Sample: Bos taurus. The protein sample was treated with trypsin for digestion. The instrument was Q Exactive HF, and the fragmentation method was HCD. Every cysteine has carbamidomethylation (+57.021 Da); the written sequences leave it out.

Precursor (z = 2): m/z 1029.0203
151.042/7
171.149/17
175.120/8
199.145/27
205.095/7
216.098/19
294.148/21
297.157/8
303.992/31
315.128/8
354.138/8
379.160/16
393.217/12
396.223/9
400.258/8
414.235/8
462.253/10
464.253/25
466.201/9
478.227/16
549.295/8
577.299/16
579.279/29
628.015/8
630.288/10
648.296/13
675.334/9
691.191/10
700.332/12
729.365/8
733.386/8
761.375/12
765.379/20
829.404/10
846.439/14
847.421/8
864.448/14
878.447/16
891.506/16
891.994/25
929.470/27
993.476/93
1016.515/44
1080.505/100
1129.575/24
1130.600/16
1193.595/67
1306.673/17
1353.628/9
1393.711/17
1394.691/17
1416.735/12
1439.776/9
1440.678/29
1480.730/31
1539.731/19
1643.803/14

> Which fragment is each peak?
{"y2 +M(ox)K": 294.15, "y3 +V": 393.22, "y4 +A": 464.25, "y5 +D": 579.28, "y7 +SV": 765.38, "y9 +PM": 993.48, "y10 +S": 1080.51, "y11 +L": 1193.60, "y12 +L": 1306.67, "y13 +S": 1393.71, "y14 +S": 1480.73, "y15 +Y": 1643.80, "b2 +VV": 199.15, "b4 +SQ": 414.24, "b5 +Y": 577.30, "b8 +SSL": 864.45, "y4-CH4SO": 400.26, "y10-CH4SO": 1016.52, "y14-CH4SO": 1416.74, "b4-H2O": 396.22, "b8-H2O": 846.44, "b8-NH3": 847.42, "a2": 171.15, "internal SQ": 216.10, "internal SQY": 379.16, "internal VSQY": 478.23}

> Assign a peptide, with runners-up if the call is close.
VVSQYSSLLSPMSVDAVM(ox)K
Conf.: 0.99